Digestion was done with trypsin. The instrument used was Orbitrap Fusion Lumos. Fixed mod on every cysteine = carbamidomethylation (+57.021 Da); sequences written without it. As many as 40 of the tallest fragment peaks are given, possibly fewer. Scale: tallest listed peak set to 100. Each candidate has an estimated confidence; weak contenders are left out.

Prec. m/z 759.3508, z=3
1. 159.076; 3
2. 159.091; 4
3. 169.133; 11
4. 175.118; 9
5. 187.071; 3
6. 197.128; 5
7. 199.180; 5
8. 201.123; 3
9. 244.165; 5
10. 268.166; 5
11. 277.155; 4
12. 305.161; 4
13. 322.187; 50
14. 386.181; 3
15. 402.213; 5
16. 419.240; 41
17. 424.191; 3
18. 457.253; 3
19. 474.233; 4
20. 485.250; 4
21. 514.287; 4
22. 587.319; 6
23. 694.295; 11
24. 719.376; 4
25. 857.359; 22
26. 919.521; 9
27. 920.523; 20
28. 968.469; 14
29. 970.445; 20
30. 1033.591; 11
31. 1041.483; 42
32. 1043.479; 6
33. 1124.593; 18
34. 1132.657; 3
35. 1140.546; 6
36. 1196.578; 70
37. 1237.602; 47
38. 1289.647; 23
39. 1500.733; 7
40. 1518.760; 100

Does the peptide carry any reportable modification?
Yes, namely oxidation on M9.

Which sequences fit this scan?
GENSDIYLM(+15.99)PVAIYCDPFR
ID confidence: 99%

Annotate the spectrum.
a2 (159.076), PV-28 internal (169.133), y1 (175.118), b2 (187.071), PV internal (197.128), PVA internal (268.166), IY internal (277.155), y2-17 (305.161), y2 (322.187), y3-17 (402.213), y3 (419.240), YLM(+15.99) internal (424.191), y5 (694.295), y6 (857.359), y7 (970.445), y8 (1041.483), y9 (1140.546), y10 (1237.602)

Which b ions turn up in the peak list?
b2.

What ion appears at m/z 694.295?
The signal at m/z 694.295 corresponds to y5, namely the last 5 residues (CDPFR), charge 1+.